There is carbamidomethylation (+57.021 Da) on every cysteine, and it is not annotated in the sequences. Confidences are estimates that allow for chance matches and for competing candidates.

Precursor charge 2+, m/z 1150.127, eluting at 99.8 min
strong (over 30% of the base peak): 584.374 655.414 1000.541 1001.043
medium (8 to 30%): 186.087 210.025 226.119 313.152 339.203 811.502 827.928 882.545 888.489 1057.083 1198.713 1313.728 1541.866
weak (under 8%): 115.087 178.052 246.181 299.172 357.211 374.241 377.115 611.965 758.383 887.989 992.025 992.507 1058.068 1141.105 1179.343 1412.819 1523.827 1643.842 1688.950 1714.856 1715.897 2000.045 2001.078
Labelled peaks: 246.181 y2 +VK, 374.241 y3 +Q, 584.374 y5 +PL, 655.414 y6 +A, 811.502 y8 +GV, 882.545 y9 +A, 1198.713 y12 +TSK, 1313.728 y13 +D, 1412.819 y14 +V, 887.989 y17++ +SFQ, 1000.541 y19++ +PQ, 1057.083 y20++ +L, 186.087 b2 +AN, 299.172 b3 +L, 758.383 b7, 1643.842 b16, 1714.856 b17 +A, 357.211 y3-NH3, 1523.827 y15-NH3, 992.025 y19-NH3++, 1141.105 prec-NH3++, 226.119 int PQ, 313.152 int PQS, 339.203 int LPQ, 888.489 y17++ M+1, 1001.043 y19++ M+1
Peptide call: ANLPQSFQVDTSKAGVAPLQVK via the M+1 peak
Posterior probability: 90%
Close rivals: nothing close
Modified residues: none
Theoretical neutral mass: 2297.2379 Da
Share of listed intensity explained: 83%
From protein: Filamin-A (FLNA, P21333)
Location: 1465-1486

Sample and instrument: This sample is of Homo sapiens origin. Recorded for this sample: material: UPS1 protein standard spike-in; dose: 600 fmol UPS1; method: Q Exactive shotgun LC-MS/MS. The enzyme used for digestion was trypsin. Dissociation method: HCD.